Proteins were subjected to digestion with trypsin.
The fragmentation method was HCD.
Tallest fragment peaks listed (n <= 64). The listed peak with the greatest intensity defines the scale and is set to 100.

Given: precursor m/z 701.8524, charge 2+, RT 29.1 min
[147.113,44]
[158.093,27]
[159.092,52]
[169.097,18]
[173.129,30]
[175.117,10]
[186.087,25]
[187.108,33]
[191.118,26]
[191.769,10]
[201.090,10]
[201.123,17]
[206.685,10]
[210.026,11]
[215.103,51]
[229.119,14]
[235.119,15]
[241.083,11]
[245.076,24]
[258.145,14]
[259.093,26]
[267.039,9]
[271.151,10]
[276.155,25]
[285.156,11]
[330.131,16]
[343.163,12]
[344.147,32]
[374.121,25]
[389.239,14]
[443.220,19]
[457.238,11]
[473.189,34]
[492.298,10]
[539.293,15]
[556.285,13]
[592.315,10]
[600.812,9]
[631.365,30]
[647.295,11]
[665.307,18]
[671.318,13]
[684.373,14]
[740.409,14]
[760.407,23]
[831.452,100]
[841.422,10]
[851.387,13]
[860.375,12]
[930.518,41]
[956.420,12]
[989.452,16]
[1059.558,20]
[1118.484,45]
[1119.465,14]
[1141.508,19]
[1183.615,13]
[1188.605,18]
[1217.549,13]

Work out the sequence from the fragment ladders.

The neutral mass of the precursor (m/z 701.8524, 2+) is 1401.690 Da.

The y-ion series, read from the C-terminus, with a start of 19.018 (water plus a proton):
y1 147.113: +128.095 = K
y2 276.155: +129.042 = E
y3 389.239: +113.084 = L/I
y5 631.365: +242.126 = a gap that may be E + L/I, or K + N (this step gives no order)
y6 760.407: +129.042 = E
y7 831.452: +71.045 = A
y8 930.518: +99.066 = V
y9 1059.558: +129.040 = E
y10 1188.605: +129.047 = E
What is left from the last y ion to MH+: 214.09 = a gap that may be D + V (this step gives no order)

In the b series, reading runs from the N-terminus and begins at a proton (1.007):
b2 215.103: +214.096 = a gap that may be D + V (this step gives no order)
b3 344.147: +129.044 = E
b4 473.189: +129.042 = E

These steps get as far as {214.096}EEVAE{242.126}LEK, leaving the gaps open. L = Leu or Ile.

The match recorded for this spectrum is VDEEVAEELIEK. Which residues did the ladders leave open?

- VD: calculated 214.095, observed 214.096
- EL: calculated 242.127, observed 242.126
Total: 1401.688 Da calculated, 1401.690 Da from the precursor.

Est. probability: 99%
Peak annotations: y1 147.113, a2 187.108, b2 215.103, y2-H2O 258.145, y2 276.155, int(AEE) 330.131, b3 344.147, int(DEE) 374.121, y3 389.239, b4 473.189, y5 631.365, y6 760.407, y7 831.452, y8 930.518, y9 1059.558, y10 1188.605